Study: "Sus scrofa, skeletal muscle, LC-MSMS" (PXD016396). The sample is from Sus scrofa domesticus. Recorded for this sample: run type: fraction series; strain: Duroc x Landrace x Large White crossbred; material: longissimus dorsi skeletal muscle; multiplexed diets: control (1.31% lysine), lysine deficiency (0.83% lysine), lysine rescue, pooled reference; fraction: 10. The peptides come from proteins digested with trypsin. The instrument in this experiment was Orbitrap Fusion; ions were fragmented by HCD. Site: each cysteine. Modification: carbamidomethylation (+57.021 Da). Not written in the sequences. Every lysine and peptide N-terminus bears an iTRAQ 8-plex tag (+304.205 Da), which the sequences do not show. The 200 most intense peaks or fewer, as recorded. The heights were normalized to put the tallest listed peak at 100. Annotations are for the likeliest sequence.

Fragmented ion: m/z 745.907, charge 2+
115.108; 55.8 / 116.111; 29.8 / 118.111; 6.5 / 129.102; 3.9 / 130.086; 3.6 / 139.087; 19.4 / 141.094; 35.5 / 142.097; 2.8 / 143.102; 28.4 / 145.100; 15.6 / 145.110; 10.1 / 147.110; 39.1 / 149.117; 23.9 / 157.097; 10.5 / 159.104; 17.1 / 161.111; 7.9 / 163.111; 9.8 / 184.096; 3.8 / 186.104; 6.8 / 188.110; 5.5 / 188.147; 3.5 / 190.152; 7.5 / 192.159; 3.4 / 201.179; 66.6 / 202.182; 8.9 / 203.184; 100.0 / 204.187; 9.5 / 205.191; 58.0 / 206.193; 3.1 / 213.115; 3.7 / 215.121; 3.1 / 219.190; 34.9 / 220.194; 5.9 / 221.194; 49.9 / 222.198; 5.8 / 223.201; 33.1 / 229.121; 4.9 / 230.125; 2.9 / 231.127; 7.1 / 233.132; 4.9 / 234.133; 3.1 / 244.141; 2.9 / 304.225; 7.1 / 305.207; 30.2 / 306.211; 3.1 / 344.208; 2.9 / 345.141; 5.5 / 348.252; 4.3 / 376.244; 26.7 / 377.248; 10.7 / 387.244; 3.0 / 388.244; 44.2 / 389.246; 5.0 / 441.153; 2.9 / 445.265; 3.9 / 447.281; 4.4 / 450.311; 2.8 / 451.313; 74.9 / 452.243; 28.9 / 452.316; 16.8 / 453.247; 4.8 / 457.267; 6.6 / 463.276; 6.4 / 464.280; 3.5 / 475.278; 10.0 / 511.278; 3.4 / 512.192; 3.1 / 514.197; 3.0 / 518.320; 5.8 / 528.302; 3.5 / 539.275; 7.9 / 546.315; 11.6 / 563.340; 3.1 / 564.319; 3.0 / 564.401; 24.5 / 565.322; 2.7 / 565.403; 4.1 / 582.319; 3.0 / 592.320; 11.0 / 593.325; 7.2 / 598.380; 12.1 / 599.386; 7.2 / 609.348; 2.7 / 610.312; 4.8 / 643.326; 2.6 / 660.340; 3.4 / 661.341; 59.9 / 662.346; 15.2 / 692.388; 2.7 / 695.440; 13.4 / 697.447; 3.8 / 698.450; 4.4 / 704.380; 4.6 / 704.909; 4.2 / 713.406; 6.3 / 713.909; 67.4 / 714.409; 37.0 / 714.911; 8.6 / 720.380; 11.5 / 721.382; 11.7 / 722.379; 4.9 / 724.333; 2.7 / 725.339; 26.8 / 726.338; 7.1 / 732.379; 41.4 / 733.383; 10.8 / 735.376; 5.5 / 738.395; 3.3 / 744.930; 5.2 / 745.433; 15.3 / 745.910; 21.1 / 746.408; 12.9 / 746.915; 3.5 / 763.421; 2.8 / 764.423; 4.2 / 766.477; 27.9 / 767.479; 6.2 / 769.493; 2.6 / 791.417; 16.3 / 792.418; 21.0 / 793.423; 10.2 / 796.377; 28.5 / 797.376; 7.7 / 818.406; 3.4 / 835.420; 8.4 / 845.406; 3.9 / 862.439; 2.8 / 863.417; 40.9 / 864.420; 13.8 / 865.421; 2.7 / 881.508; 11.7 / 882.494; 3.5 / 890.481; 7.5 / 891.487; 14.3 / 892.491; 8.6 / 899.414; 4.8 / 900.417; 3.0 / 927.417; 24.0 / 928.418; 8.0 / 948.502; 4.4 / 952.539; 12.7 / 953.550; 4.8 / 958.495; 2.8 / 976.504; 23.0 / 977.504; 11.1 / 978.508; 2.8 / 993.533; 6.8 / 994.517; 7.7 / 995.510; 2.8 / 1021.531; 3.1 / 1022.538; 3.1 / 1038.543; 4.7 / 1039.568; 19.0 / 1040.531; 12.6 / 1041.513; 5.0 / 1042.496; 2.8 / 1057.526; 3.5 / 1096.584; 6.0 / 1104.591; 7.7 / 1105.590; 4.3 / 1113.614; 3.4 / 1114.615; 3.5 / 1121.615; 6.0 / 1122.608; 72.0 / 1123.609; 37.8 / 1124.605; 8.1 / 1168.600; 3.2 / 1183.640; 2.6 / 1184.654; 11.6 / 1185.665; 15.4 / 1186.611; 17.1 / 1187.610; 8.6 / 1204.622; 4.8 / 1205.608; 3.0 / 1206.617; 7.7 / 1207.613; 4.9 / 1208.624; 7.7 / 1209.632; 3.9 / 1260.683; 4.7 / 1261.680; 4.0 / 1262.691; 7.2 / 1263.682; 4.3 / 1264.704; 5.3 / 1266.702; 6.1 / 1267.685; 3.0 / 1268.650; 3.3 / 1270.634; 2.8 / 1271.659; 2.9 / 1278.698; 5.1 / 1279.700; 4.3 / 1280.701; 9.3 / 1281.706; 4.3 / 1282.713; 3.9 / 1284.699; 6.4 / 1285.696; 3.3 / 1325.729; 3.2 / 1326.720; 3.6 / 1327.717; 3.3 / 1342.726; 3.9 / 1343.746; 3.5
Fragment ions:
451.313 y1 +K
564.401 y2 +L
695.440 y3 +M
766.477 y4 +A
881.508 y5 +D
952.539 y6 +A
1039.568 y7 +S
452.243 b1 +M[+15.9949]
539.275 b2 +S
610.312 b3 +A
725.339 b4 +D
796.377 b5 +A
927.417 b6 +M
475.278 b2-CH4SO
546.315 b3-CH4SO
661.341 b4-CH4SO
732.379 b5-CH4SO
863.417 b6-CH4SO
976.504 b7-CH4SO
511.278 a2
582.319 a3
713.909 p-CH4SO++
745.910 p++
115.108 reporter
116.111 reporter
118.111 reporter
452.316 y1 13C
453.247 b1 13C
565.403 y2 13C
662.346 b4-CH4SO 13C
714.409 p-CH4SO++ 13C
714.911 p-CH4SO++ 13C2
726.338 b4 13C
733.383 b5-CH4SO 13C
746.408 p++ 13C
746.915 p++ 13C2
767.479 y4 13C
797.376 b5 13C
864.420 b6-CH4SO 13C
865.421 b6-CH4SO 13C2
928.418 b6 13C
953.550 y6 13C
977.504 b7-CH4SO 13C
978.508 b7-CH4SO 13C2
Candidates:
1) M[+15.9949]SADAMLK [high, 99%]
Modifications: oxidation on M1 | Calculated mass: 1489.8094 Da | Bonds covered: 7 of 7 | Neutral mass: 1489.799 Da | Order not fixed by the main ion series: none
Apparently also in the isolation window: ASEQAVFK/2 at m/z 744.43, with b2 463.276, b3 592.320, y2 598.380, y3 697.447, b4 720.380, b5 791.417, b6 890.481